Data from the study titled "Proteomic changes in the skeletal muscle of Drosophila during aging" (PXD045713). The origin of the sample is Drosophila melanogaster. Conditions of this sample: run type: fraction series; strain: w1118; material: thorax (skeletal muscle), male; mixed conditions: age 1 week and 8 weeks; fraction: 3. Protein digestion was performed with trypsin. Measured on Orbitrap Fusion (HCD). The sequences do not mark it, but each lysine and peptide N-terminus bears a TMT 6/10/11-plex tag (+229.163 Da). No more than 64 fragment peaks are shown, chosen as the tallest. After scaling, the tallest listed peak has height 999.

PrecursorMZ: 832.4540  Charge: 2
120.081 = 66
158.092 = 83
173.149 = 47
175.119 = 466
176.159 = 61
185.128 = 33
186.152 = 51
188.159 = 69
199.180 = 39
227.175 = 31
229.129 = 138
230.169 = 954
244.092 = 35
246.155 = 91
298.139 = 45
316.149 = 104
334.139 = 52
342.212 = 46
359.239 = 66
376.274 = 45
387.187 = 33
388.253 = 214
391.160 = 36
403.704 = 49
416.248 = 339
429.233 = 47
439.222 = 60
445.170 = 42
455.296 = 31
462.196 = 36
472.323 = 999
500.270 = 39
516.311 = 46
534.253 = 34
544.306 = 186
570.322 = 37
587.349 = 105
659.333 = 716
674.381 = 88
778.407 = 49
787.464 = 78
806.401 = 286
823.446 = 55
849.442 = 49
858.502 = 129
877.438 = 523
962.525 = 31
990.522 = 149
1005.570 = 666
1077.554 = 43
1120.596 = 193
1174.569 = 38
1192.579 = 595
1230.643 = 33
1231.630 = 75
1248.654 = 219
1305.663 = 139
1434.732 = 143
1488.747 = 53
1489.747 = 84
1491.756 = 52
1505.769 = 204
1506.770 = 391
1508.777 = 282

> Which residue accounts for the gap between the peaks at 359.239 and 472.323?
gap=113.084; residue=leucine or isoleucine (L/I); residue mass=113.084

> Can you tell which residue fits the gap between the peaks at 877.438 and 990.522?
The observed gap, 113.084, agrees with the residue mass of leucine or isoleucine (L/I), 113.084.

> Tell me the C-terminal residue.
Arginine, symbol R.

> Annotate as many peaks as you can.
175.12 is y1 +R, 246.16 is y2 +A, 359.24 is y3 +I, 472.32 is y4 +L, 587.35 is y5 +D, 674.38 is y6 +S, 787.46 is y7 +L, 858.50 is y8 +A, 1005.57 is y9 +F, 1120.60 is y10 +D, 1248.65 is y11 +Q, 416.25 is b1 +W, 544.31 is b2 +Q, 659.33 is b3 +D, 806.40 is b4 +F, 877.44 is b5 +A, 990.52 is b6 +L, 1077.55 is b7 +S, 1192.58 is b8 +D, 1305.66 is b9 +L, 158.09 is y1-NH3, 229.13 is y2-NH3, 342.21 is y3-NH3, 455.30 is y4-NH3, 570.32 is y5-NH3, 1230.64 is y11-H2O, 1231.63 is y11-NH3, 1174.57 is b8-H2O, 388.25 is a1, 516.31 is a2, 778.41 is a4, 849.44 is a5, 962.53 is a6, 823.45 is prec-H2O++, 185.13 is int(AL), 199.18 is int(LI-CO), 227.18 is int(LI), 244.09 is int(QD), 298.14 is int(LSD-H2O), 316.15 is int(LSD), 334.14 is int(DFA), 387.19 is int(ALSD), 391.16 is int(QDF), 429.23 is int(LSDL), 462.20 is int(QDFA), 120.08 is imm. F, 230.17 is cleaved tag

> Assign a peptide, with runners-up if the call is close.
WQDFALSDLIAR
Confidence: 99%